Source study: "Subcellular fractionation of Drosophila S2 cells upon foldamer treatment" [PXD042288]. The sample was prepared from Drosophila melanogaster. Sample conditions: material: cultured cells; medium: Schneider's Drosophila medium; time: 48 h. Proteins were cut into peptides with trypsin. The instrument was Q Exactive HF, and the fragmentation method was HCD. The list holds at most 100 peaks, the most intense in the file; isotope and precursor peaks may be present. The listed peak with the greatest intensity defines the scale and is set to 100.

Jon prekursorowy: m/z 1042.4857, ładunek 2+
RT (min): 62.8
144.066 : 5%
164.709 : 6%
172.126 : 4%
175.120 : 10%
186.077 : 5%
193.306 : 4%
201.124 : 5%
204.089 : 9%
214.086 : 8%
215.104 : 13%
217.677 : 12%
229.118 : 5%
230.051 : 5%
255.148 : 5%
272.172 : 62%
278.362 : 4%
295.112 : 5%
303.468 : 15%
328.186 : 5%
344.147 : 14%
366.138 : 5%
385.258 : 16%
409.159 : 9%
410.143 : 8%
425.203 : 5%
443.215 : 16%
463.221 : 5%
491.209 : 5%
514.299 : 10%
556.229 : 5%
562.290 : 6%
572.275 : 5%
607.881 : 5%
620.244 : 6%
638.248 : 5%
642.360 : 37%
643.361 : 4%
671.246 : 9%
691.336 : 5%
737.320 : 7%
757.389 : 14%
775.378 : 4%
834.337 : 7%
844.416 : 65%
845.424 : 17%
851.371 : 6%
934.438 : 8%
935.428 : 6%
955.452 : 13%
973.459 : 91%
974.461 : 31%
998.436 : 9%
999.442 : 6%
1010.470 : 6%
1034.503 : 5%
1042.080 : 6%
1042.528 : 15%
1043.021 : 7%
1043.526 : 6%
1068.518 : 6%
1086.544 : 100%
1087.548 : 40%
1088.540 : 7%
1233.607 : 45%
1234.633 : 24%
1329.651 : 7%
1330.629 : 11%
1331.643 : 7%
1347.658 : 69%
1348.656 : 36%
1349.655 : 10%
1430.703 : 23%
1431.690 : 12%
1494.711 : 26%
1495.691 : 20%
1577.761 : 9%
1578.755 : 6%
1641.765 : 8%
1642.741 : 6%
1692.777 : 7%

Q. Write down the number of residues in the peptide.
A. A total of 17 residues.

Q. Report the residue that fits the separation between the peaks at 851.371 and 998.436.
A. The match is phenylalanine (F): gap 147.065, residue mass 147.068.

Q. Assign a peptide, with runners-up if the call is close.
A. VDLDFM(+15.99)NFLESDQELPR (0.99)

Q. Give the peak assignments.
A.
175.12  y1
272.17  y2
385.26  y3
514.30  y4
642.36  y5
757.39  y6
844.42  y7
973.46  y8
1086.54  y9
1233.61  y10
1347.66  y11
1494.71  y12
1641.77  y13
935.43  y15^2
215.10  b2
328.19  b3
443.22  b4
737.32  b6
851.37  b7
998.44  b8
255.15  y2-NH3
955.45  y8-H2O
1068.52  y9-H2O
1329.65  y11-H2O
1330.63  y11-NH3
1430.70  y12-CH4SO
1577.76  y13-CH4SO
425.20  b4-H2O
572.28  b5-H2O
834.34  b7-NH3
934.44  b8-CH4SO
201.12  internal DL-CO
229.12  internal DL
295.11  internal FM(+15.99)
344.15  internal DLD
410.14  internal DFM(+15.99)
643.36  y5 M+1
845.42  y7 M+1
974.46  y8 M+1
999.44  b8 M+1
1087.55  y9 M+1
1331.64  y11-NH3 M+1
1348.66  y11 M+1
1349.66  y11 M+2
1578.76  y13-CH4SO M+1

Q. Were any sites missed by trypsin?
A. No missed cleavages.

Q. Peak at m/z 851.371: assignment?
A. m/z 851.371, ion b7, the first 7 residues (VDLDFMN), charge 1+.